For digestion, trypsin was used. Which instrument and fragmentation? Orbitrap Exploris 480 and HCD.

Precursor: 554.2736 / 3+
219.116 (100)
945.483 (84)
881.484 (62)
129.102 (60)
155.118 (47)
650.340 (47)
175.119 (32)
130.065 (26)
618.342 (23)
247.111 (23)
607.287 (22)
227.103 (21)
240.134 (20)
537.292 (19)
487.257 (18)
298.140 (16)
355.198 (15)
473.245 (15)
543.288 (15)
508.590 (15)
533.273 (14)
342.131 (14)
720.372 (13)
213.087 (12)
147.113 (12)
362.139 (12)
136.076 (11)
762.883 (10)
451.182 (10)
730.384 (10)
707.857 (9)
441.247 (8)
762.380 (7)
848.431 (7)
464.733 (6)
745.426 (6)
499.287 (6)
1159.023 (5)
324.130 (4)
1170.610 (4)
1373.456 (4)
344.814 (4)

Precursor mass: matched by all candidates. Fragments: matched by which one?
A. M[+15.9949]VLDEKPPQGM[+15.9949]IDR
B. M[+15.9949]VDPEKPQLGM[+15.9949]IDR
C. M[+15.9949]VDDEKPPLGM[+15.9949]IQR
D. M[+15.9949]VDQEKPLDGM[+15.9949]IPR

M[+15.9949]VDPEKPQLGM[+15.9949]IDR (B). The number of matched b and y ions is 4 for A, 11 for B, 5 for C and 5 for D.

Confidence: near certain, 99%
Ion assignments:
y1	175.119
DP internal	213.087
a2	219.116
PE internal	227.103
b2	247.111
b3-CH4SO	298.140
DPE internal	342.131
PEK internal	355.198
b3	362.139
y8-CH4SO++	441.247
y8-NH3++	464.733
y8++	473.245
y9++	537.292
y5-CH4SO	543.288
y5	607.287
y11-CH4SO++	618.342
y11++	650.340
y12++	707.857
y6	720.372
y7	848.431
y8-CH4SO	881.484
y8	945.483